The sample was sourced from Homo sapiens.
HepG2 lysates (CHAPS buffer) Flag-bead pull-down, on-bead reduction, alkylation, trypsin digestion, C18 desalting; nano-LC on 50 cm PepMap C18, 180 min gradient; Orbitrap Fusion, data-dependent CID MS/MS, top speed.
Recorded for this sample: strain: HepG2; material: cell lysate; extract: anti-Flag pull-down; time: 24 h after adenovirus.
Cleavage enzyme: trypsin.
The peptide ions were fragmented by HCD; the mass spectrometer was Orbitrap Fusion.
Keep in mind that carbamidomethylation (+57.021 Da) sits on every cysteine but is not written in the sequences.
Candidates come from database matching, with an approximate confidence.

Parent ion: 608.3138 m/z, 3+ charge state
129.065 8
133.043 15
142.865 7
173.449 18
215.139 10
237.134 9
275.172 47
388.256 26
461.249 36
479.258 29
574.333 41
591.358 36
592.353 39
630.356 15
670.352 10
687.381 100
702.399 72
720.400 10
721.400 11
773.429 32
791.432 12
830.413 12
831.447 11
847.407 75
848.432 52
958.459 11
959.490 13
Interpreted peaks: 129.065 [AG internal]; 133.043 [immonium C(cam)]; 215.139 [a2]; 237.134 [VH internal]; 275.172 [y3]; 388.256 [y4]; 461.249 [b4-18]; 479.258 [b4]; 574.333 [b5-18]; 592.353 [b5]; 630.356 [y6]; 670.352 [y7-17]; 687.381 [y7]; 702.399 [b6-18]; 720.400 [b6]; 773.429 [b7-18]; 791.432 [b7]; 830.413 [b16-17^2]; 831.447 [b8-17]; 847.407 [y8]; 958.459 [y9-17]; 959.490 [b9-17]
Leading candidate: EIVHIQAGQCGNQIGAK
Posterior probability: 50%
Could also be: EIVHLQAGQCGNQIGAK (confidence 50%)